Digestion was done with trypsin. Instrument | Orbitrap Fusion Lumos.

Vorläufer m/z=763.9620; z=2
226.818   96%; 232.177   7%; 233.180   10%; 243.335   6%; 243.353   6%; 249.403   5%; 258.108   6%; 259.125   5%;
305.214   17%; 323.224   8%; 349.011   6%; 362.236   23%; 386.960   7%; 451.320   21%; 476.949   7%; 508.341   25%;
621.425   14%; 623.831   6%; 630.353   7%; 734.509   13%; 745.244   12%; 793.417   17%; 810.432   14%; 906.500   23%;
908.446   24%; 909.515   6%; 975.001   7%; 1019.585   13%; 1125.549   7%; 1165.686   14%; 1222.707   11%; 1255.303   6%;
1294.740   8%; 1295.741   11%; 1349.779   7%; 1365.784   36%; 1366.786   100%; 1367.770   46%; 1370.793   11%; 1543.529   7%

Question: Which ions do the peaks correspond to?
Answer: {"y1": 451.320, "y2": 508.341, "y3": 621.425, "y4": 734.509, "y9": 1165.686, "b1": 362.236, "b5": 630.353, "b6": 793.417, "b7": 906.500, "b8": 1019.585, "tag ion": 305.214}

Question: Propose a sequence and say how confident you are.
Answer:
  (tmtpro)-GPGGGYLLGK(tmtpro) (99%)

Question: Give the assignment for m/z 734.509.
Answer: The annotation at m/z 734.509 is y4, which stands for the last 4 residues (LLGK), charge 1+.